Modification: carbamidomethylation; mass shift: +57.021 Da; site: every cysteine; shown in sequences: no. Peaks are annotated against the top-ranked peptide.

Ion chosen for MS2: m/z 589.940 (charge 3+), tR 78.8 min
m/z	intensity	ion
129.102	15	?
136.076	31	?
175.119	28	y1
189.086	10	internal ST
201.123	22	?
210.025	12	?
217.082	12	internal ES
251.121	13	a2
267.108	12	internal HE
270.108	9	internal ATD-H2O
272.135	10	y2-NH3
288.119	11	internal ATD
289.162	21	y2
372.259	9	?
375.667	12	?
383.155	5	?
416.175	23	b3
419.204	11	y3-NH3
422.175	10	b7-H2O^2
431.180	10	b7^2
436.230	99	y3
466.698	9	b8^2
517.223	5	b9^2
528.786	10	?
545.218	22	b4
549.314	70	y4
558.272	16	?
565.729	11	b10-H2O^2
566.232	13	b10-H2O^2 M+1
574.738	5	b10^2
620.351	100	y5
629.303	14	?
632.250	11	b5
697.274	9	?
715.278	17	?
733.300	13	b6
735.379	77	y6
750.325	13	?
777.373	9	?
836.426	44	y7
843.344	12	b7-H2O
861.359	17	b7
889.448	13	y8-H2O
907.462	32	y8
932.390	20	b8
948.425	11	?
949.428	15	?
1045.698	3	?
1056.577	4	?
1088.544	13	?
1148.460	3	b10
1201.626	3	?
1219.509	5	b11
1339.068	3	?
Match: MFHESTQATDALFNR
Confidence: 99%
PTMs: none
Theoretical neutral mass: 1766.8046 Da
Matched intensity: 76%
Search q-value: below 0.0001
Source protein: formate--tetrahydrofolate ligase (CELE_K07E3.4, Q21284)
Residues: 165-179
Measured neutral mass: 1766.798 Da

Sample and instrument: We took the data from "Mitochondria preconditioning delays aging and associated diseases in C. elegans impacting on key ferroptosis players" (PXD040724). Derived from Caenorhabditis elegans. The sample: material: whole worms; extract: tryptic digest of worm lysate. For digestion, trypsin was used. The measurements were made on Q Exactive.